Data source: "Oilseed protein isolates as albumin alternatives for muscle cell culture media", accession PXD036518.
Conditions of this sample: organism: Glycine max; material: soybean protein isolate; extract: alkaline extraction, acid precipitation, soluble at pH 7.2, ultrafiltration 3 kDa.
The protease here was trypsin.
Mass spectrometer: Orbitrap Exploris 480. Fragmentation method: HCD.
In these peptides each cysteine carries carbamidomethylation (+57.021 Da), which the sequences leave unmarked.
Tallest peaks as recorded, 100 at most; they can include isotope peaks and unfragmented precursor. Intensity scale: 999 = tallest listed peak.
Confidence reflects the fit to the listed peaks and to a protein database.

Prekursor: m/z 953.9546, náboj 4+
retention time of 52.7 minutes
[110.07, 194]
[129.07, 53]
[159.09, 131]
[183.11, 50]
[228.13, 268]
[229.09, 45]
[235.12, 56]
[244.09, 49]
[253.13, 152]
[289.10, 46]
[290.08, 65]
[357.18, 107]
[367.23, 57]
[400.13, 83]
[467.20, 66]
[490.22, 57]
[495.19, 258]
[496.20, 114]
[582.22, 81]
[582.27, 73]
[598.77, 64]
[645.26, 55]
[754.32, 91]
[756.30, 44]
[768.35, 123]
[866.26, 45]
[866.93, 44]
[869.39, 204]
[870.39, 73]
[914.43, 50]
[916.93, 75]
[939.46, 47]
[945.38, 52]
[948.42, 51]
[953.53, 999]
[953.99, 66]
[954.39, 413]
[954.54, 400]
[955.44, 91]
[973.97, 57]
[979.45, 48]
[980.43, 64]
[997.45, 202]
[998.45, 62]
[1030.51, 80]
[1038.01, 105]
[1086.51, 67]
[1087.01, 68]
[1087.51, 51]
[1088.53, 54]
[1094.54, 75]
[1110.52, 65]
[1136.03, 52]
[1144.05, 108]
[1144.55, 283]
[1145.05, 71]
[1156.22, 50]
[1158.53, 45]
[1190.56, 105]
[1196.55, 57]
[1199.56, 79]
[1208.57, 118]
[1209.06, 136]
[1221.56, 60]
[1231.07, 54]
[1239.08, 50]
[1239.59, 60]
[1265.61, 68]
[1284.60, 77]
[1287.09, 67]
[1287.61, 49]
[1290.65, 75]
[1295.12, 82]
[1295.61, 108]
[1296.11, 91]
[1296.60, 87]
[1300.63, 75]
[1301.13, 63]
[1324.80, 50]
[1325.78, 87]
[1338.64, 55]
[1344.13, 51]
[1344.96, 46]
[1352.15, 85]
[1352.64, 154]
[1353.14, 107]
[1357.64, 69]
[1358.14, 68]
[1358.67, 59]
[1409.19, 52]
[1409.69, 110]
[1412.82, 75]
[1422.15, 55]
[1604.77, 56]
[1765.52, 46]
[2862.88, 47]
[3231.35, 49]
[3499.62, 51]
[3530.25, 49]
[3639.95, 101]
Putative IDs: {"LNECQLNNLNALEPDHRVESEGGLIQTWNSQHP": "strong, 90%"}
Cleavages seen: 15 of 32; Protein match: Glycinin G4 (GY4, P02858); Neutral mass: 3811.789 Da; Cleavage: one end was not made by the enzyme; Residues whose order the peaks leave open: L1-N2, C4-Q5, L6-L9, P14-D15, H16-L24, N29-Q31, H32-P33
Annotation:
* 253.13 = y2
* 582.27 = y5
* 768.35 = y6
* 869.39 = y7
* 997.45 = y8
* 1110.52 = y9
* 1038.01 = y18^2
* 1144.05 = y20^2
* 1208.57 = y21^2
* 1300.63 = y23^2
* 1357.64 = y24^2
* 228.13 = b2
* 357.18 = b3
* 645.26 = b5
* 1284.60 = b11
* 1352.15 = b24^2
* 939.46 = b25^3
* 235.12 = y2-18
* 979.45 = y8-18
* 980.43 = y8-17
* 490.22 = y8-18^2
* 1086.51 = y19-18^2
* 1199.56 = y21-18^2
* 1196.55 = b10-17
* 1287.09 = b23-17^2
* 244.09 = int(EGG)
* 467.20 = int(NSQH)
* 110.07 = H immonium
* 159.09 = W immonium
* 870.39 = y7 M+1
* 998.45 = y8 M+1
* 1087.01 = y19-18^2 M+1
* 1087.51 = y19-18^2 M+2
* 1144.55 = y20^2 M+1
* 1145.05 = y20^2 M+2
* 1209.06 = y21^2 M+1
* 1301.13 = y23^2 M+1
* 1358.14 = y24^2 M+1